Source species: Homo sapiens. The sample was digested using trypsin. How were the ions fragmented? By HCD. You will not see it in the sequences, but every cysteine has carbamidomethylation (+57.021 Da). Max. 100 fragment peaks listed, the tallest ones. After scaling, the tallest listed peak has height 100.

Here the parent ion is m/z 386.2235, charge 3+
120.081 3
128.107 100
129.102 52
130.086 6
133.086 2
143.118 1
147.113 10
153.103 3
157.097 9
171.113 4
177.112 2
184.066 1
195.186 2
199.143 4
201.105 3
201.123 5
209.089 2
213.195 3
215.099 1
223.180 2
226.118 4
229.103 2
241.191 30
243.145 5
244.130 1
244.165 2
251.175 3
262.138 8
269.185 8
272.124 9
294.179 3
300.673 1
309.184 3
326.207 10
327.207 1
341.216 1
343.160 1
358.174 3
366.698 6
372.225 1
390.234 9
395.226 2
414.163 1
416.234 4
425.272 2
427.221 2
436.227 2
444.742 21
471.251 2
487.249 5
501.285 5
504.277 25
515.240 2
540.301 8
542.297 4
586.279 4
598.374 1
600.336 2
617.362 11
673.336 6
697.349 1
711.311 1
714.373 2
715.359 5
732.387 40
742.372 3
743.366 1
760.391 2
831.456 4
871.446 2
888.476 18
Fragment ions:
ion	m/z
y_1 +K	147.113
y_2 +D	262.138
y_3 +K	390.234
y_4 +N	504.277
y_5 +I	617.362
y_5++	309.184
y_6 +D	732.387
y_6++	366.698
y_7 +V	831.456
y_7++	416.234
y_8 +G	888.476
y_8++	444.742
y_9++ +I	501.285
b_2 +[Acetyl]-II	269.185
b_3 +G	326.207
b_4 +V	425.272
b_5 +D	540.301
y_1-H2O	129.102
y_1-NH3	130.086
y_2-H2O	244.130
y_3-H2O	372.225
y_4-NH3	487.249
y_5-NH3	600.336
y_5-NH3++	300.673
y_6-H2O	714.373
y_6-NH3	715.359
y_8-NH3	871.446
y_8-NH3++	436.227
b_2-H2O	251.175
a_1	128.107
a_2	241.191
int(IG-CO)	143.118
int(GV)	157.097
int(IG)	171.113
int(NK)	243.145
int(GVD)	272.124
int(DIN)	343.160
int(NKD)	358.174
Rank 1: [Acetyl]-IIGVDINKDK
Probability correct: 99%
Modified residues: acetylation on the N-terminus | Elemental formula: C51H89N13O17 | Error: -1.1 ppm | Explained intensity: 85% | Bond coverage: 9 of 9 | Protein match: Alcohol dehydrogenase class-3 (ADH5, P11766) | Species: Homo sapiens | Residues the ladder does not order: none